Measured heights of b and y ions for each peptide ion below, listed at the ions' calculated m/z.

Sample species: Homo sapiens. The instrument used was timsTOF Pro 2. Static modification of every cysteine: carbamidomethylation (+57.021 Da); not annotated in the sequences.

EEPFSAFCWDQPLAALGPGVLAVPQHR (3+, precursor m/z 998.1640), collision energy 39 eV
356.1452 [0.71] (b(3))
537.2892 [0.39] (y(4))
537.3143 [0.87] (y(10)^2)
565.8251 [0.76] (y(11)^2)
636.3576 [0.20] (y(5))
661.2828 [0.43] (b(6))
707.3947 [0.34] (y(6))
798.4727 [0.42] (y(16)^2)
808.3512 [1.00] (b(7))
820.4788 [0.56] (y(7))
862.5020 [0.63] (y(17)^2)
968.3818 [0.34] (b(8))
1013.0551 [0.63] (y(19)^2)
1073.6215 [0.16] (y(10))
1130.6429 [0.68] (y(11))
1166.6046 [0.90] (y(21)^2)
1202.1232 [0.05] (y(22)^2)
1243.7269 [0.43] (y(12))
1397.5466 [0.33] (b(11))

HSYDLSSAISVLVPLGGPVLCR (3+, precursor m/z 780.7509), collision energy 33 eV
308.6399 [0.31] (b(5)^2)
335.1496 [0.37] (y(2))
431.1905 [0.41] (b(8)^2)
484.7709 [1.00] (y(9)^2)
503.1885 [0.67] (b(4))
531.2485 [0.47] (b(10)^2)
534.3051 [0.43] (y(10)^2)
580.7828 [0.41] (b(11)^2)
616.2725 [0.38] (b(5))
637.3248 [0.84] (b(12)^2)
644.3549 [0.18] (y(5))
686.8590 [0.31] (b(13)^2)
701.3763 [0.25] (y(6))
703.3046 [0.18] (b(6))
735.3854 [0.39] (b(14)^2)
758.3978 [0.46] (y(7))
790.3366 [0.13] (b(7))
861.3737 [0.31] (b(8))
871.4818 [0.30] (y(8))
968.5346 [0.91] (y(9))
974.4578 [0.34] (b(9))
1061.4899 [0.20] (b(10))
1067.6030 [0.34] (y(10))
1160.5582 [0.29] (b(11))
1180.6871 [0.24] (y(11))
1273.6423 [0.28] (b(12))
1372.7107 [0.12] (b(13))

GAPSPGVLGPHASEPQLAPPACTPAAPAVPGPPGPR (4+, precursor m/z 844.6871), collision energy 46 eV
339.1901 [0.44] (y(7)^2)
472.7693 [0.47] (y(10)^2)
523.2987 [0.40] (y(5))
592.3328 [0.44] (y(13)^2)
629.3148 [0.09] (b(14)^2)
677.3729 [1.00] (y(7))
677.8411 [0.91] (b(15)^2)
679.3774 [0.40] (b(8))
776.4413 [0.25] (y(8))
833.9310 [0.63] (b(18)^2)
847.4785 [0.17] (y(9))
855.4432 [0.70] (y(18)^2)
930.9838 [0.80] (b(20)^2)
944.5312 [0.58] (y(10))
947.5038 [0.24] (y(20)^2)
1015.5684 [0.05] (y(11))
1128.5796 [0.16] (b(13))
1183.6582 [0.30] (y(13))

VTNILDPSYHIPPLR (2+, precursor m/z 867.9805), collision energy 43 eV
315.1663 [0.53] (b(3))
385.2558 [0.36] (y(3))
428.2504 [0.44] (b(4))
482.3085 [1.00] (y(4))
541.3344 [0.19] (b(5))
595.3926 [0.56] (y(5))
656.3614 [0.54] (b(6))
732.4515 [0.39] (y(6))
753.4141 [0.05] (b(7))
982.5469 [0.05] (y(8))
1003.5095 [0.04] (b(9))
1079.5996 [0.28] (y(9))
1140.5684 [0.46] (b(10))
1194.6266 [0.49] (y(10))
1253.6525 [0.19] (b(11))
1307.7107 [0.47] (y(11))
1350.7052 [0.19] (b(12))

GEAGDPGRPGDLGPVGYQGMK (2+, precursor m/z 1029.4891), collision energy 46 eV
278.1533 [0.34] (y(2))
463.2333 [0.89] (y(4))
626.2966 [1.00] (y(5))
683.3181 [0.53] (y(6))
740.3322 [0.37] (b(8))
936.4608 [0.71] (y(9))
1122.5175 [0.80] (b(12))
1375.6600 [0.50] (b(15))

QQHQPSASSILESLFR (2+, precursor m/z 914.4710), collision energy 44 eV
257.1244 [0.47] (b(2))
394.1833 [0.49] (b(3))
435.2714 [0.53] (y(3))
522.2419 [1.00] (b(4))
651.3461 [0.43] (y(5))
764.4301 [0.34] (y(6))
1051.5782 [0.99] (y(9))
1306.7002 [0.30] (y(12))
1434.7587 [0.47] (y(13))

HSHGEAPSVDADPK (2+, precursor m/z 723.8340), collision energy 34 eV
359.1925 [0.68] (y(3))
548.2212 [0.71] (b(5))
619.2583 [0.55] (b(6))
828.4098 [1.00] (y(8))
902.4115 [0.59] (b(9))
1085.5110 [0.32] (y(11))
1203.5026 [0.48] (b(12))
1222.5698 [0.59] (y(12))

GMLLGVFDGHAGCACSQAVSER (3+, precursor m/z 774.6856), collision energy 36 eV
302.1533 [1.00] (b(3))
391.1936 [0.64] (y(3))
415.2374 [0.82] (b(4))
472.2588 [0.41] (b(5))
490.2620 [0.62] (y(4))
561.2991 [0.79] (y(5))
689.3577 [0.33] (y(6))
745.3172 [0.53] (y(14)^2)
776.3897 [0.46] (y(7))
802.8306 [0.65] (y(15)^2)
876.3649 [0.52] (y(16)^2)
925.8990 [0.52] (y(17)^2)
954.4098 [0.97] (y(18)^2)
1007.4575 [0.16] (y(9))
1010.9518 [0.37] (y(19)^2)
1167.4882 [0.75] (y(10))
1224.5096 [0.54] (y(11))
1295.5468 [0.15] (y(12))

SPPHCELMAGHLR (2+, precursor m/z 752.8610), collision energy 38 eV
282.1448 [0.61] (b(3))
419.2037 [1.00] (b(4))
579.2344 [0.58] (b(5))
797.4451 [0.43] (y(7))
821.3610 [0.85] (b(7))
926.4877 [0.36] (y(8))
1086.5183 [0.27] (y(9))
1223.5771 [0.44] (y(10))

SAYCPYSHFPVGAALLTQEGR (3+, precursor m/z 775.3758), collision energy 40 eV
322.1397 [0.88] (b(3))
352.1903 [1.00] (y(6)^2)
483.6924 [0.67] (b(8)^2)
489.2416 [0.53] (y(4))
590.2892 [0.67] (y(5))
606.3408 [0.45] (y(12)^2)
703.3734 [0.92] (y(6))
748.4044 [0.85] (y(14)^2)
754.8350 [0.47] (b(14)^2)
811.3770 [0.39] (b(15)^2)
816.4574 [0.41] (y(7))
887.4945 [0.50] (y(8))
921.9785 [0.45] (y(17)^2)
958.5316 [0.47] (y(9))
966.3774 [0.06] (b(8))
1001.9938 [0.44] (y(18)^2)
1015.5531 [0.30] (y(10))
1083.5255 [0.44] (y(19)^2)
1113.4458 [0.46] (b(9))
1211.6743 [0.62] (y(12))
1358.7427 [0.12] (y(13))